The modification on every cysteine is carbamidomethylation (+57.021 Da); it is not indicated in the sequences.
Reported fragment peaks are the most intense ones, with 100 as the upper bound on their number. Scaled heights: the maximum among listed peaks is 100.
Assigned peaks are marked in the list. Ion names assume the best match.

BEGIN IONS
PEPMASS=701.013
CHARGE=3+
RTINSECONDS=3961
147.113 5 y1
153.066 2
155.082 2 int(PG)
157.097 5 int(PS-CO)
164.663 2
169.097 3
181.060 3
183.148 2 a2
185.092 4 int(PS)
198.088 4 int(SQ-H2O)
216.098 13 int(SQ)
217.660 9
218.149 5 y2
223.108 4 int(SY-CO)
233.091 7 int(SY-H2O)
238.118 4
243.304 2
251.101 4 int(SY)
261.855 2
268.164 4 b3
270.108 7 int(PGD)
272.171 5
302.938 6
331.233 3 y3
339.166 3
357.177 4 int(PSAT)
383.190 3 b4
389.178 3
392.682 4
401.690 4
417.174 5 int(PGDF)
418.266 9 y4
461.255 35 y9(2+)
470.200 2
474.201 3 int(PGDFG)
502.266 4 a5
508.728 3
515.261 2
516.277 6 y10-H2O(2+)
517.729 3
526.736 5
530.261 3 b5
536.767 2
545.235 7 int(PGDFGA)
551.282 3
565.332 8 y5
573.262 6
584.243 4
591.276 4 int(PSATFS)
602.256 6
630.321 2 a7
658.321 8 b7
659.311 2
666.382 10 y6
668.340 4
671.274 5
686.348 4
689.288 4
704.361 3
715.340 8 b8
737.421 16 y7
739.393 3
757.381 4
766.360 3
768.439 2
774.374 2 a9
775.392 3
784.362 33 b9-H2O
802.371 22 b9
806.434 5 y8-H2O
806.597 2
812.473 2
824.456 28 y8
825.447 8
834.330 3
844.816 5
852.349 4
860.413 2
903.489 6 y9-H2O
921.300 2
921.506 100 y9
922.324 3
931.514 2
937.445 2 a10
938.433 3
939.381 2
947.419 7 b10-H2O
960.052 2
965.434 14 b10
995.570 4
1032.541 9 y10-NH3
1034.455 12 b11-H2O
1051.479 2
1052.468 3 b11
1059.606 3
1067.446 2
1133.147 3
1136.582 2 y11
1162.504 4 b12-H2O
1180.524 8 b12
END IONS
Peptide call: IPGDFGAGSYSQPSATFSLAK
P(correct): 0.98
Mods: none; Theoretical neutral mass: 2100.0164 Da; Share of listed intensity explained: 72%; Protein: Histone acetyltransferase KAT6A (KAT6A, Q92794); Location: 1735-1755; Protein's organism: Homo sapiens; Order not fixed by the main ion series: I1-G3, G6-A7

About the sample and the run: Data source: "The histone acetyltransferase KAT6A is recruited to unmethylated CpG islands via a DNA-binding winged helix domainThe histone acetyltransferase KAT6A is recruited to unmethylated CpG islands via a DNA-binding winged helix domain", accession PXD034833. The sample material stems from Homo sapiens. Conditions of this sample: strain: HEK293; material: cells; extract: FLAG immunoprecipitation. Digestion: trypsin. Fragment spectra were generated by HCD and measured on Q Exactive HF.